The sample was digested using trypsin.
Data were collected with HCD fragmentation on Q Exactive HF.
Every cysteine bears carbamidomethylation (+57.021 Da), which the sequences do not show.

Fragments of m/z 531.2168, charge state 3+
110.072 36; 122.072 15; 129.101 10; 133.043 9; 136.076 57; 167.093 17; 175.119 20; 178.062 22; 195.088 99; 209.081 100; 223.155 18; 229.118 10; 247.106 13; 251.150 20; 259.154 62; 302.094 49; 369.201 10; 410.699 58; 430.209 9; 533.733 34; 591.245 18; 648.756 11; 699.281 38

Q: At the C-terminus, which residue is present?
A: It is arginine (R).

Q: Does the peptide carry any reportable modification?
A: No modification to report.

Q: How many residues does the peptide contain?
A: 13 residues.

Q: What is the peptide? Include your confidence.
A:
- GHTDDMDMGDWRR	almost certain

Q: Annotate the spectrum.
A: 175.119 (y1 +R); 259.154 (y3++ +WR); 410.699 (y6++ +MGD); 533.733 (y8++ +MD); 591.245 (y9++ +D); 648.756 (y10++ +D); 699.281 (y11++ +T); 195.088 (b2 +GH); 167.093 (a2); 110.072 (immonium H)

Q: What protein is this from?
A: Protein CROWDED NUCLEI 2 (CRWN2, Q9SAF6), residues 53 to 65; number of other genes with the same peptide: 5.